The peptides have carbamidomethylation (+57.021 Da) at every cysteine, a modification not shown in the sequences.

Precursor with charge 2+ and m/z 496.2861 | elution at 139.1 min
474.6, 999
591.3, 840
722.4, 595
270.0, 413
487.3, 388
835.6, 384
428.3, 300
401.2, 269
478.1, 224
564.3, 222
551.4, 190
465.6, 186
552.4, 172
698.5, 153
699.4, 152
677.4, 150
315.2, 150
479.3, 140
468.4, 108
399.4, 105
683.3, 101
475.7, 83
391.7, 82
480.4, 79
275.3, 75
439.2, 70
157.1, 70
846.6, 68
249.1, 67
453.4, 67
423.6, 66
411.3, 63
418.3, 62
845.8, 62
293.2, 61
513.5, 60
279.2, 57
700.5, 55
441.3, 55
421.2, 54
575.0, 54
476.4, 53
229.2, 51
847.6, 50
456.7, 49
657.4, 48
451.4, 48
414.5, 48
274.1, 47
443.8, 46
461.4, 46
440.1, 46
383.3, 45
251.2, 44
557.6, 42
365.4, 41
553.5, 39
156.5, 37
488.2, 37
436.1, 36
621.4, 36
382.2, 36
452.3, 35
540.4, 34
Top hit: [Carbamyl]-LLMYLPAK
Posterior probability: 0.85
Mods: carbamylation on the N-terminus; Calculated mass: 990.5572 Da; Share of listed intensity explained: 46%; Backbone bonds with an ion: 5 of 7; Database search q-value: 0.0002; Protein's organism: Bacillus subtilis; Neutral mass: 990.558 Da; Residues whose order the peaks leave open: P6-K8
Peak assignments:
b1+: 157.1
b2+: 270.0
y3+: 315.2
b3-H2O+: 383.3
b3+: 401.2
y4-NH3+: 411.3
y4+: 428.3
parent-H2O++: 487.3
b4+: 564.3
y5+: 591.3
b5+: 677.4
y6+: 722.4
y7+: 835.6

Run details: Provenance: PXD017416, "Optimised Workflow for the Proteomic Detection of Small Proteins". Taxon: Bacillus subtilis subsp. subtilis str. 168. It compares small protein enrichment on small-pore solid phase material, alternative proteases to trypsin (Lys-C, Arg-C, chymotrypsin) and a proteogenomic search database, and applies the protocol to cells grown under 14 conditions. Conditions of this sample: strain: 168 trp+; material: cells; extract: Lys-C digest; method: LTQ Orbitrap Elite, CID. The protease used was trypsin. Fragmentation technique: CID. Expect fragment mass errors of up to 0.5 m/z.